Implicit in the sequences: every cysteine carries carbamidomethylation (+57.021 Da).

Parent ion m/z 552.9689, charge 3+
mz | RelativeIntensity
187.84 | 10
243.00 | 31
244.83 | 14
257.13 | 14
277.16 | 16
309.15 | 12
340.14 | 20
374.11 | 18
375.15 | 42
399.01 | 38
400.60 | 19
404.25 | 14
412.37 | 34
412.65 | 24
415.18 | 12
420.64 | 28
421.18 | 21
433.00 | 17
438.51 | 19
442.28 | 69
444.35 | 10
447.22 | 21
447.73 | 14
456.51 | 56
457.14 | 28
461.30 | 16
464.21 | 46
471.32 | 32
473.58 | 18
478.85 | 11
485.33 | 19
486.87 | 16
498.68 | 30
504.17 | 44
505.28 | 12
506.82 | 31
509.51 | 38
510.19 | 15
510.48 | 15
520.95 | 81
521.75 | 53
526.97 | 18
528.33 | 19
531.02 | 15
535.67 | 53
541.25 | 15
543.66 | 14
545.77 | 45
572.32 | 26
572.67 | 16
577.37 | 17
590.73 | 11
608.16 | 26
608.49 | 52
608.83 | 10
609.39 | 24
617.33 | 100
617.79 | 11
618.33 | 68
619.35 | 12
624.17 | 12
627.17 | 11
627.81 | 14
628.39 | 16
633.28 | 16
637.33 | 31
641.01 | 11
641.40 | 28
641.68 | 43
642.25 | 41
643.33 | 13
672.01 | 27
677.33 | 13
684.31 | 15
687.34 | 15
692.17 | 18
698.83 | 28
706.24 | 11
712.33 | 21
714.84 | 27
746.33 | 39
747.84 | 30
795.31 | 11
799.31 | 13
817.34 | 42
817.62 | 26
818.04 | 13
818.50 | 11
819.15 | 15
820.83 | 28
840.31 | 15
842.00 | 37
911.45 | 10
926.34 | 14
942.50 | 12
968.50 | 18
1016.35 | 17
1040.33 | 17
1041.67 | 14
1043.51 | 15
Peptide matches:
1. TKIVAQAQAEIEAER (prob. 99%)
Theoretical neutral mass: 1655.8842 Da
Cleavages seen: 10 of 14
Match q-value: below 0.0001
Neutral mass: 1655.885 Da
Explained peaks: 375.15 [y3 +AER]; 504.17 [y4 +E]; 617.33 [y5 +I]; 746.33 [y6 +E]; 817.34 [y7 +A]; 572.67 [y10^2 +QAQ]; 608.49 [y11^2 +A]; 442.28 [b4]; 257.13 [b5^2 +A]; 641.40 [b6 +Q]; 712.33 [b7 +A]; 420.64 [b8^2 +Q]; 911.45 [b9 +A]; 456.51 [b9^2]; 520.95 [b10^2 +E]; 577.37 [b11^2 +I]; 641.68 [b12^2 +E]; 677.33 [b13^2 +A]; 485.33 [a5]; 505.28 [y4 M+1]

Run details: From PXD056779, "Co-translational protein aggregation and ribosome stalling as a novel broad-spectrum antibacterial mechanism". Sample source (organism): Escherichia coli. Sample conditions: material: cells. The proteins were cleaved with trypsin. Instrument = LTQ Orbitrap Elite. MS2 resolution: low (0.5 m/z tolerance).